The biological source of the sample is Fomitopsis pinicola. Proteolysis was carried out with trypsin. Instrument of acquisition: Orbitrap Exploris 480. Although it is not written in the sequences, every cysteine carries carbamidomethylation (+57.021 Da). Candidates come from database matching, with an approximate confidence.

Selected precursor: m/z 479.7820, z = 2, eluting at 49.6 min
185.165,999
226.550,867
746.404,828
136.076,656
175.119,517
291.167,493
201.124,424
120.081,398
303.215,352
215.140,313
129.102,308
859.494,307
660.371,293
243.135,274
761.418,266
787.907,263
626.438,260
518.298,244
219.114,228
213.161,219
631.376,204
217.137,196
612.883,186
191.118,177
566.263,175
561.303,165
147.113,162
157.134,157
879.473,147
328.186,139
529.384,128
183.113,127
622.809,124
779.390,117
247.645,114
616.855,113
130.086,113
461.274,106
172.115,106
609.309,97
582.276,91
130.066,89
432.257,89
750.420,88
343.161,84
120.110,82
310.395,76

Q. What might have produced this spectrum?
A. VLDLGGIGSK (0.99)

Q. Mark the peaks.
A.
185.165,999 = a2
226.550,867 = ?
746.404,828 = y8
136.076,656 = ?
175.119,517 = ?
291.167,493 = y3
201.124,424 = ?
120.081,398 = ?
303.215,352 = ?
215.140,313 = ?
129.102,308 = y1-H2O
859.494,307 = y9
660.371,293 = ?
243.135,274 = ?
761.418,266 = ?
787.907,263 = ?
626.438,260 = ?
518.298,244 = y6
219.114,228 = ?
213.161,219 = b2
631.376,204 = y7
217.137,196 = ?
612.883,186 = ?
191.118,177 = ?
566.263,175 = ?
561.303,165 = ?
147.113,162 = y1
157.134,157 = ?
879.473,147 = ?
328.186,139 = b3
529.384,128 = ?
183.113,127 = ?
622.809,124 = ?
779.390,117 = ?
247.645,114 = ?
616.855,113 = ?
130.086,113 = y1-NH3
461.274,106 = y5
172.115,106 = ?
609.309,97 = ?
582.276,91 = ?
130.066,89 = ?
432.257,89 = ?
750.420,88 = ?
343.161,84 = internal DLGG
120.110,82 = ?
310.395,76 = ?

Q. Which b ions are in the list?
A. b2 and b3.

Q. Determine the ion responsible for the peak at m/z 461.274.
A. mz=461.274; ion=y5; description=the last 5 residues (GIGSK), charge 1+